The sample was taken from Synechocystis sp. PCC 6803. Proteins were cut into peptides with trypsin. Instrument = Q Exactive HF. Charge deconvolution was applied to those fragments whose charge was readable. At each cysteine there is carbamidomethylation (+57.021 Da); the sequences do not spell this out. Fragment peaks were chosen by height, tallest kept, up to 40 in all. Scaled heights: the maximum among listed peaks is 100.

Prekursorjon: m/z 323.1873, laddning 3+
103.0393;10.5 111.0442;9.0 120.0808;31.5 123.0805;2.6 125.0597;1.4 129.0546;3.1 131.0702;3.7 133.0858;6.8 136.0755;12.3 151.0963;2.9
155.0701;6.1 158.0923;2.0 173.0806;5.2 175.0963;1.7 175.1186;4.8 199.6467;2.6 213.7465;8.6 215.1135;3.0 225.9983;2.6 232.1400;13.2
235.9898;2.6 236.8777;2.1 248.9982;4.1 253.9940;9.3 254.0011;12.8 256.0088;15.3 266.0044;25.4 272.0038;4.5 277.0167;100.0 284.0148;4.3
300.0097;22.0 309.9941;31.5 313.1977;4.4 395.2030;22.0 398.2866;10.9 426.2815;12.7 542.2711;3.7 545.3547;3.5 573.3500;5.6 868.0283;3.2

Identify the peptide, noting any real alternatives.
VRGIFYGR
Probability correct: 99%

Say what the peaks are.
y1 (175.1186), y2 (232.1400), y3 (395.2030), y4 (542.2711), b3 (313.1977), b4 (426.2815), b5 (573.3500), y1-NH3 (158.0923), y2-NH3 (215.1135), b2-NH3++ (120.0808), a4 (398.2866), a5 (545.3547), immonium Y (136.0755)

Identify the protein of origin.
Photosystem II extrinsic protein O (psbO, P10549), residues 262 to 269.

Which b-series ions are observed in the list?
b3, b4 and b5.

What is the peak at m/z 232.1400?
Ion y2 is the peak at m/z 232.1400: the last 2 residues (GR), charge 1+.